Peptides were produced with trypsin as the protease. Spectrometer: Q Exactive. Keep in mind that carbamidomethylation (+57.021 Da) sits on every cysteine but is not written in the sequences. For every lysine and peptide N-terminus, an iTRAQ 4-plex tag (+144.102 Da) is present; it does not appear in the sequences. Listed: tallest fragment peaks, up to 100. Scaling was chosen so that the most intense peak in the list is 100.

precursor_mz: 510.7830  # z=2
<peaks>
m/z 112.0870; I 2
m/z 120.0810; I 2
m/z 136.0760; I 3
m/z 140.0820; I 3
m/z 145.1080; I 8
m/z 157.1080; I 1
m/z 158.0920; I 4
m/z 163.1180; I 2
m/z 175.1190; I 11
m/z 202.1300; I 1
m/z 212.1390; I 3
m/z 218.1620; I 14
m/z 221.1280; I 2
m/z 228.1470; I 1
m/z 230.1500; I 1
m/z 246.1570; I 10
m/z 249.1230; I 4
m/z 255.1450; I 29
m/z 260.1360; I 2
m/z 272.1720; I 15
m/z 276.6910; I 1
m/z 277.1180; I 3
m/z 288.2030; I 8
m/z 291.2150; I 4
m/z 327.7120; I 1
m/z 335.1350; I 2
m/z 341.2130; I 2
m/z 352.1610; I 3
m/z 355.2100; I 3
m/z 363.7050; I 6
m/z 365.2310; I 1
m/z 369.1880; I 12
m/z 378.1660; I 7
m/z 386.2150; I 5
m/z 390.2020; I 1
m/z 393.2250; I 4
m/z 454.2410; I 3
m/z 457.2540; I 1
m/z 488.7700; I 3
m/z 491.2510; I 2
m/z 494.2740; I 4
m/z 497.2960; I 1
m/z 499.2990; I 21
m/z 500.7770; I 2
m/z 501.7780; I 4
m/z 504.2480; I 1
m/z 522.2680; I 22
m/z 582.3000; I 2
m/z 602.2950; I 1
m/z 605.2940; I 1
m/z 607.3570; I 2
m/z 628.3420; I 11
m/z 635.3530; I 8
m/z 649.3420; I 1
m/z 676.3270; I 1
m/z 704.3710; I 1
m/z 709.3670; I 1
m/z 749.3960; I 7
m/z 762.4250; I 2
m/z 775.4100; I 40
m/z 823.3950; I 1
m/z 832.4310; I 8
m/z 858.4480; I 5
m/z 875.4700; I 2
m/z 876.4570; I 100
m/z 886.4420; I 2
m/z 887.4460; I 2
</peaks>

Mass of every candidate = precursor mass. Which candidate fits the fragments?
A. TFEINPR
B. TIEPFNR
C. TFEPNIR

Candidate A, TFEINPR. b and y ions matched in the spectrum: 11 for A, 3 for B and 8 for C.

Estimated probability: 99%
Interpreted peaks: [(112.0870, "imm. R-NH3"), (120.0810, "imm. F"), (145.1080, "intact tag"), (157.1080, "y1-H2O+"), (158.0920, "y1-NH3+"), (175.1190, "y1+"), (218.1620, "a1+"), (246.1570, "b1+"), (249.1230, "internal FE-CO"), (255.1450, "y2-NH3+"), (272.1720, "y2+"), (277.1180, "internal FE"), (365.2310, "a2+"), (369.1880, "y3-NH3+"), (386.2150, "y3+"), (390.2020, "internal FEI"), (393.2250, "b2+"), (494.2740, "a3+"), (499.2990, "y4+"), (501.7780, "parent-H2O++"), (504.2480, "internal FEIN"), (522.2680, "b3+"), (607.3570, "a4+"), (628.3420, "y5+"), (635.3530, "b4+"), (749.3960, "b5+"), (775.4100, "y6+")]